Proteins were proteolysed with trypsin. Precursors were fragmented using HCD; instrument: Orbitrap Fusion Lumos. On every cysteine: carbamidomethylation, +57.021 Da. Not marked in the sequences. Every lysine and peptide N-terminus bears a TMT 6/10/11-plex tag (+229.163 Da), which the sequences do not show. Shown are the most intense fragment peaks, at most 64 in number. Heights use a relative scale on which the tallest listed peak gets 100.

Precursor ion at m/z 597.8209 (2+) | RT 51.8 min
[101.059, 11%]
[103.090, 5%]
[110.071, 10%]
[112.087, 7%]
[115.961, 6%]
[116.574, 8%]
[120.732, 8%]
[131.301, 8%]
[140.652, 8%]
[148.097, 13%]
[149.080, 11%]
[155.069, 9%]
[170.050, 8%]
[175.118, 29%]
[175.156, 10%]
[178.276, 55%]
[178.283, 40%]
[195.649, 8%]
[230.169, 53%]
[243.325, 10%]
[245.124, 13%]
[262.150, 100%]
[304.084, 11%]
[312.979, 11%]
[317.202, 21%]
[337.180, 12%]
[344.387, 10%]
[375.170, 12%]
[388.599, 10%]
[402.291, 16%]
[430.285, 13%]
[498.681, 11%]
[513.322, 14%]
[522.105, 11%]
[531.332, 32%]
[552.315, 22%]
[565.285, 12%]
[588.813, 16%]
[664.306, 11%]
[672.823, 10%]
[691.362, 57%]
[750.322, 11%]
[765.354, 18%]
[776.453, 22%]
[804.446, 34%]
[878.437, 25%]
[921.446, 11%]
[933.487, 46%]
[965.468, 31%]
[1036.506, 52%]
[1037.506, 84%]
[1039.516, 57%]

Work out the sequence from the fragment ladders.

In neutral form, the 2+ precursor at m/z 597.8209 has a mass of 1193.627 Da.

y ions in order from the C-terminus, measured from water plus a proton (19.018):
y1 175.118: +156.100 = R
y2 262.150: +87.032 = S
y 664.306: +402.156 = an unresolved gap
y 765.354: +101.048 = T
y 878.437: +113.083 = L/I
From the last y ion to the intact peptide (MH+): 316.20 = S with the terminal +229.16

From the N-terminus, the b series, with one proton (1.007) as its origin:
b1 317.202: +316.195 = S with the terminal +229.16
b2 430.285: +113.083 = L/I
b3 531.332: +101.047 = T
b4 691.362: +160.030 = C(+57.02)
b5 804.446: +113.084 = L/I
b6 933.487: +129.041 = E
Last b -> MH+ - H2O (whole peptide): 243.14 = a mass that would fit R + S

Peptide matched to the spectrum: SITCLESR, computed mass 1193.628 Da. The masses do not tell L from I, so that choice is not read from the ladders.

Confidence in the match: 0.99
Labelled peaks: 112.087 immonium R-NH3; 175.118 y1; 230.169 intact tag; 245.124 y2-NH3; 262.150 y2; 317.202 b1; 375.170 int. ITC; 402.291 a2; 430.285 b2; 513.322 b3-H2O; 531.332 b3; 588.813 p-H2O²⁺; 664.306 y5; 691.362 b4; 765.354 y6; 776.453 a5; 804.446 b5; 878.437 y7; 933.487 b6